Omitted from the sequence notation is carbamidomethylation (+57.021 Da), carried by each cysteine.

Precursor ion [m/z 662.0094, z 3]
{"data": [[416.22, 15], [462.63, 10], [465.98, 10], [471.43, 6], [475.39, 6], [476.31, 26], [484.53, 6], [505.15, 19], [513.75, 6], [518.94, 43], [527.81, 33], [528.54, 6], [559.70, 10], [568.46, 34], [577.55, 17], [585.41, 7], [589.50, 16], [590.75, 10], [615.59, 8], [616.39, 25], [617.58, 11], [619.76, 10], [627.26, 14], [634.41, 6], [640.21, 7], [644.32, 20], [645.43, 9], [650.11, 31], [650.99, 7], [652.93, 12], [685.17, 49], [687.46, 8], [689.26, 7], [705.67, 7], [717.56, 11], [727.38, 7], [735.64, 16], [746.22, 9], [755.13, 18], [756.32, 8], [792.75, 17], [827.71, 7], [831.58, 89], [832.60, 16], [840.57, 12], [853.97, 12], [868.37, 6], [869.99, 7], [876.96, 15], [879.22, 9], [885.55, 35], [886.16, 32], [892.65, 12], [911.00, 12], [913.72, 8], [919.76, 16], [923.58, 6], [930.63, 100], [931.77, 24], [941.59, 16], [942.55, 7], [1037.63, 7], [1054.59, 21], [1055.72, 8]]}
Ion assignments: 465.98 y8²⁺, 471.43 b8²⁺, 476.31 y4, 518.94 b9-H2O²⁺, 527.81 b9²⁺, 568.46 b10-H2O²⁺, 577.55 b10²⁺, 589.50 y5, 616.39 b5, 617.58 b5+i, 634.41 b11²⁺, 685.17 y12²⁺, 717.56 y6, 735.64 y13²⁺, 746.22 b13-H2O²⁺, 755.13 b13²⁺, 792.75 y14²⁺, 831.58 y7, 832.60 y7+i, 853.97 b15-H2O²⁺, 885.55 y15²⁺, 919.76 b16²⁺, 923.58 b8-H2O, 930.63 y8, 931.77 y8+i, 941.59 b8, 942.55 b8+i, 1054.59 b9, 1055.72 b9+i
Candidates, best first:
1. DVWNTPNNIVNQLSELK (99%)
Molecular formula: C87H138N24O29
Calculated monoisotopic mass: 1983.0062 Da
Backbone bonds with an ion: 11 of 16
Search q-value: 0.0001
Precursor neutral mass: 1983.006 Da

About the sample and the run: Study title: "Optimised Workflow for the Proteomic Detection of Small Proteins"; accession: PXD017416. Taxonomy: Bacillus subtilis subsp. subtilis str. 168. Recorded for this sample: strain: 168 trp+; material: cells; extract: trypsin digest; method: LTQ Orbitrap Elite, CID. Proteolytic enzyme: trypsin. Ion dissociation was performed by CID. MS2 resolution: low (0.5 m/z tolerance).